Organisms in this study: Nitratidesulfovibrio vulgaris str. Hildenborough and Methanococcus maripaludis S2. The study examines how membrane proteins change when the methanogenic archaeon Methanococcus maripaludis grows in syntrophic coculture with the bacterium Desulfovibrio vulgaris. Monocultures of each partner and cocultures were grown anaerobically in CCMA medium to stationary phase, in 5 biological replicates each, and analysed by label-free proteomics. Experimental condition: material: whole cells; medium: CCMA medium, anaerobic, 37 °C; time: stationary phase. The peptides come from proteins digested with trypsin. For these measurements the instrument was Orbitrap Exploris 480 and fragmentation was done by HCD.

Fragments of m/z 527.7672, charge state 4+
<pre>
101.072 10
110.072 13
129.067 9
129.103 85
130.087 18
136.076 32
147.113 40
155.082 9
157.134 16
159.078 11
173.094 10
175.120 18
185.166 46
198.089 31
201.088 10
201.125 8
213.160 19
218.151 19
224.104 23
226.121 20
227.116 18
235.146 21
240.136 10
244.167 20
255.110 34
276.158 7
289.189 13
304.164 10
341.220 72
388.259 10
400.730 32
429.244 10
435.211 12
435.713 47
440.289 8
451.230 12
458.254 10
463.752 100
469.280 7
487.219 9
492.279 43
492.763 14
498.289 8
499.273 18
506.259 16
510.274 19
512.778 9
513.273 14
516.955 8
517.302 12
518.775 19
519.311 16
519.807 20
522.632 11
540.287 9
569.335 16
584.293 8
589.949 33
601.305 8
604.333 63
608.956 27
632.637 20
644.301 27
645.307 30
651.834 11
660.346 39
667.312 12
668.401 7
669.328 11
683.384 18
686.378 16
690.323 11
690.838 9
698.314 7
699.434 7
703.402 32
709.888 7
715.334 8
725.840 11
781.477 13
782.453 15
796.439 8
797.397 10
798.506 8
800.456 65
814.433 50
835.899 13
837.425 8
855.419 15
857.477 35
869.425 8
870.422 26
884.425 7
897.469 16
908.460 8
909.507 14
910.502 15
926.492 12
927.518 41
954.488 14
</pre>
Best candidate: LVAGPGYAHKDAMQEHVER
Certainty: 0.99
Lower-ranked matches: -
Mods: none; Chemical formula: C91H142N28O28S; Matched intensity: 20%; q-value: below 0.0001; Protein: Cytidine 5'monophosphate N-acetylneuraminic acid synthetase, putative/polysaccharide biosynthesis protein (DVU_0351, Q72F63); Residues: 399-417; Organism: Nitratidesulfovibrio vulgaris
Assignments: 101.072 = immonium Q | 110.072 = immonium H | 136.076 = immonium Y | 175.120 = y1 | 185.166 = a2 | 213.160 = b2 | 304.164 = y2 | 341.220 = b4 | 540.287 = y4 | 589.949 = y15+++ | 608.956 = y16+++ | 632.637 = y17+++ | 645.307 = b18+++ | 669.328 = y5 | 690.323 = y11++ | 725.840 = y12++ | 797.397 = y6 | 835.899 = y14++ | 884.425 = y15++